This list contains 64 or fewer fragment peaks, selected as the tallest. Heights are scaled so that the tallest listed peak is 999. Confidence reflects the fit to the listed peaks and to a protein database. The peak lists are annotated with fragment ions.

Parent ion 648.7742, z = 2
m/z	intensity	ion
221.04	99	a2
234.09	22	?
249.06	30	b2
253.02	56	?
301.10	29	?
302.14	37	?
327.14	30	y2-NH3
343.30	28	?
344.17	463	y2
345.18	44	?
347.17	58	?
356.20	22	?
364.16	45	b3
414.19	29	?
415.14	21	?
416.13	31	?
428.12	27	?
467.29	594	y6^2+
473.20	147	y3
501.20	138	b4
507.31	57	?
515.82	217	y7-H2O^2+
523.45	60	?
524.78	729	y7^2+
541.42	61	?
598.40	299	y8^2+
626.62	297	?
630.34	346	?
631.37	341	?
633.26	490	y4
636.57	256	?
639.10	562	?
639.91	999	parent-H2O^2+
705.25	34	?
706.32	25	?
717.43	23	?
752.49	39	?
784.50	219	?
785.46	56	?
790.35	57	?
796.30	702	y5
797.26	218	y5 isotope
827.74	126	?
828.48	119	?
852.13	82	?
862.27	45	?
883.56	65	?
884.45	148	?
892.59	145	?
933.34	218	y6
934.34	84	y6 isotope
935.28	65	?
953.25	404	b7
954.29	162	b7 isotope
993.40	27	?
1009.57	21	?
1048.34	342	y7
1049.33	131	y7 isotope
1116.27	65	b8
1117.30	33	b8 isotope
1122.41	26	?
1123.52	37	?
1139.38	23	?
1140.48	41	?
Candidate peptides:
1) TFDHYC(cam)EYR(+6) [0.99]
Mods: carbamidomethylation on C6 and a heavy SILAC label on R9; Calculated monoisotopic mass: 1295.5337 Da; Mass error: +0.2 ppm; Matched intensity: 64%; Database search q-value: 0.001; Protein match: Cytoplasmic dynein 1 heavy chain 1 (DYNC1H1, Q14204); Protein positions: 2634-2642

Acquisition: The specimen is from Homo sapiens. Sample details: strain: 293T; material: cell lysate; extract: streptavidin affinity purification. Digestion enzyme: trypsin. MS/MS acquired on LTQ Orbitrap Velos. Fragment tolerance: 0.5 m/z.